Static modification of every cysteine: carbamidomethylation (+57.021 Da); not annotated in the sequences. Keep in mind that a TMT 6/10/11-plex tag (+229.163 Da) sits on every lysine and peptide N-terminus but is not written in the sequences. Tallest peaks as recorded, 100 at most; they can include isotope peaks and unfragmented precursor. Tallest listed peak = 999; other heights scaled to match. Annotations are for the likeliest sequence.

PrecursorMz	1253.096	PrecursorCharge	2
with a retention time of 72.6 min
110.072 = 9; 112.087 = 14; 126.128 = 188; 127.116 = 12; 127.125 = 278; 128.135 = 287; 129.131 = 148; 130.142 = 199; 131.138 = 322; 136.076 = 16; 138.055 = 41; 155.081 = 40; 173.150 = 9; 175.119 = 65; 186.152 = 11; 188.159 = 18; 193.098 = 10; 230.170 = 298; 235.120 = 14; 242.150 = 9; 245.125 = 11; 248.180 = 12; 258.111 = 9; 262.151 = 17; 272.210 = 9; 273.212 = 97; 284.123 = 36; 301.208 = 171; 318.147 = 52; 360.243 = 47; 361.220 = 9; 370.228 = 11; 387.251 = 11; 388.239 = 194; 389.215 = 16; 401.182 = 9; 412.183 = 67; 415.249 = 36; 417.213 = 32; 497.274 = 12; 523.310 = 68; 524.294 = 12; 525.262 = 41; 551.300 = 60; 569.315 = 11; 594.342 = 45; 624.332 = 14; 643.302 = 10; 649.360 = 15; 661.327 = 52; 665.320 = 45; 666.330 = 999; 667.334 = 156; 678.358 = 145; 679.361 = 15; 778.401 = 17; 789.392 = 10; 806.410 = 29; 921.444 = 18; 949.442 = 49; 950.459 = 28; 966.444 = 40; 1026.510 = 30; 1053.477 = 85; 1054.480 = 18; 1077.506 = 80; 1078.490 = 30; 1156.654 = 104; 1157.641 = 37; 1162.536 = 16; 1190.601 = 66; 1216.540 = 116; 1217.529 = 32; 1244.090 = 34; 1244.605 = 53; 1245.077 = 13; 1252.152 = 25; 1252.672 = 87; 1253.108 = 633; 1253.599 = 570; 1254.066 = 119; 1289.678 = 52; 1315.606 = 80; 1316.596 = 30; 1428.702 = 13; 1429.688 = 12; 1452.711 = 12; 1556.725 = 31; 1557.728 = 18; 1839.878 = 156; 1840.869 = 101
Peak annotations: 175.119 -> y1 +R; 262.151 -> y2 +S; 361.220 -> y3 +V; 678.358 -> y6 +PGY; 806.410 -> y7 +Q; 966.444 -> y8 +C; 1053.477 -> y9 +S; 1216.540 -> y10 +Y; 1315.606 -> y11 +V; 1428.702 -> y12 +I; 1556.725 -> y13 +Q; 1839.878 -> y16 +PGE; 301.208 -> b1 +A; 388.239 -> b2 +S; 551.300 -> b3 +Y; 666.330 -> b4 +D; 949.442 -> b7 +PGE; 1077.506 -> b8 +Q; 1190.601 -> b9 +I; 1289.678 -> b10 +V; 1452.711 -> b11 +Y; 245.125 -> y2-NH3; 661.327 -> y6-NH3; 789.392 -> y7-NH3; 370.228 -> b2-H2O; 273.212 -> a1; 360.243 -> a2; 523.310 -> a3; 1244.090 -> p-H2O++; 1253.108 -> p++; 155.081 -> internal PG; 242.150 -> internal QI; 258.111 -> internal EQ; 284.123 -> internal PGE; 318.147 -> internal PGY; 412.183 -> internal PGEQ; 417.213 -> internal PGYV; 624.332 -> internal PGEQIV; 112.087 -> immonium R-NH3; 136.076 -> immonium Y; 230.170 -> whole tag; 126.128 -> reporter; 127.125 -> reporter; 128.135 -> reporter; 129.131 -> reporter; 130.142 -> reporter; 131.138 -> reporter; 667.334 -> b4 M+1; 679.361 -> y6 M+1; 1054.480 -> y9 M+1; 1557.728 -> y13 M+1; 1840.869 -> y16 M+1
Rank 1: ASYDPGEQIVYSCQPGYVSR
Assignment confidence: 90%
Other contenders: none in contention
Mods: only the fixed ones | Bonds covered: 15 of 19 | Source protein: Beta-2-glycoprotein 1 (APOH, A0ABI7X0V5) | Residues: 39-58 | Protein's organism: Felis catus | Order not fixed by the main ion series: P5-E7, P15-Y17

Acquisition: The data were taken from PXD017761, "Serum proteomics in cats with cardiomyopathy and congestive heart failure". In terms of species, the sample is from Felis catus. Sample details: material: serum. Digestion was done with trypsin. Instrument = Q Exactive.